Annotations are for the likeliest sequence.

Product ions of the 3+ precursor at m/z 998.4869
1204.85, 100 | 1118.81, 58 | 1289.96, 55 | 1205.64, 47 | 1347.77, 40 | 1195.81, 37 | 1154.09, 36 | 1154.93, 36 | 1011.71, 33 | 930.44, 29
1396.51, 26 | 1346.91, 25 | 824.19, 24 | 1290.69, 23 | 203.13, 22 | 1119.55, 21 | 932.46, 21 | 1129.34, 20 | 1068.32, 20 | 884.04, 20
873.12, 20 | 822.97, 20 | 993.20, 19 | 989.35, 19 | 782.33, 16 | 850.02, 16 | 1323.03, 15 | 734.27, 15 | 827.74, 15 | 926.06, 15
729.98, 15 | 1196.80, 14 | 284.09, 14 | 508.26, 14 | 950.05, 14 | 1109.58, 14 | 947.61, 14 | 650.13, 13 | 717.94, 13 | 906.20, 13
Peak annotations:
| m/z | ion |
|---|---|
| 873.12 | y16^2 |
| 1011.71 | y18^2 +YN |
| 1068.32 | y19^2 +I |
| 1118.81 | y20^2 +T |
| 1154.09 | y21^2 +A |
| 1204.85 | y22^2 +T |
| 1289.96 | y24^2 +GL |
| 1346.91 | y25^2 +N |
| 1396.51 | y26^2 +V |
| 203.13 | b2 +TT |
| 782.33 | b16^2 |
| 1323.03 | b25^2 |
| 1109.58 | y20-18^2 |
| 1195.81 | y22-18^2 |
| 284.09 | b3-18 |
| 950.05 | b19-18^2 |
Candidates:
1. TTVNGLTATIYNVSAGDHTYEVHSLSSR (highly likely)
Mods: none; Molecular formula: C128H201N37O46; Theoretical neutral mass: 2992.4526 Da; Precursor error: -4.6 ppm; Bonds covered: 11 of 27; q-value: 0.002; Protein: Fibronectin type III domain protein (Ccel_0648, B8I7A5); Protein positions: 525-552; Taxon: Ruminiclostridium cellulolyticum; Residues whose order the peaks leave open: G5-L6, Y11-N12, V13-G16, D17-L25, S26-R28

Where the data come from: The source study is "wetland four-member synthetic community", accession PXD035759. Conditions of this sample: organism: Ruminiclostridium cellulolyticum + Desulfovibrio vulgaris + Methanospirillum hungatei + Methanosaeta concilii; strain: H10 + Hildenborough + JF-1 + GP6; material: cells (quad-culture cell pellet); medium: modified VM medium with 10 g/L cellulose. Digestion enzyme: trypsin. The peptide ions were fragmented by HCD; the mass spectrometer was LTQ Orbitrap Elite. Fragment masses are of low resolution, good to about 0.5 m/z.